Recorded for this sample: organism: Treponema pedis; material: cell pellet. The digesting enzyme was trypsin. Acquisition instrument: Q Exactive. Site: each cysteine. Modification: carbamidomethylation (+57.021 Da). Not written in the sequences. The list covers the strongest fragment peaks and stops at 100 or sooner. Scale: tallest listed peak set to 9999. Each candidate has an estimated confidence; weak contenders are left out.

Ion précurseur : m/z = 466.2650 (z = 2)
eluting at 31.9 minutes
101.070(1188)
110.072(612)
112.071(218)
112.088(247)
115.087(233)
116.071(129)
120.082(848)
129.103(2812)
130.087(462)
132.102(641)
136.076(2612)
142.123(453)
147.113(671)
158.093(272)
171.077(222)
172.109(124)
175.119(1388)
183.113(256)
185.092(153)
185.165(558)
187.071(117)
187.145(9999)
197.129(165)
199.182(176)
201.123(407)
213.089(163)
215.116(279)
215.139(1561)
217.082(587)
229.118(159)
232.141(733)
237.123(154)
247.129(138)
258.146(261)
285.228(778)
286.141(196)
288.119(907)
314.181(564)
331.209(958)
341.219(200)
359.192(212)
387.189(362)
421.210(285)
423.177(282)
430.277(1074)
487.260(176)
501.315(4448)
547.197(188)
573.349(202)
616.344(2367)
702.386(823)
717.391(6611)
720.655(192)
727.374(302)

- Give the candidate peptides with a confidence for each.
  TLTDAVVGR (confidence 99%)

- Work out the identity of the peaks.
  112.088 = imm. R-NH3 | 158.093 = y1-NH3 | 175.119 = y1 | 187.071 = int DA | 187.145 = a2 | 197.129 = b2-H2O | 215.116 = y2-NH3 | 215.139 = b2 | 217.082 = int TD | 232.141 = y2 | 286.141 = int DAV | 288.119 = int TDA | 314.181 = y3-NH3 | 331.209 = y3 | 387.189 = int TDAV | 430.277 = y4 | 501.315 = y5 | 616.344 = y6 | 717.391 = y7

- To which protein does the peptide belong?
  Ion-translocating oxidoreductase complex subunit C (nqrA, S6A3L1, Treponema pedis), residues 248 to 256.

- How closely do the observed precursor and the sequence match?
  The calculated m/z comes out at 466.2640, for an error of +2.1 ppm.

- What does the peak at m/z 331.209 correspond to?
  That peak, m/z 331.209, is y3: the last 3 residues (VGR), charge 1+.

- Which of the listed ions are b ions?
  b2.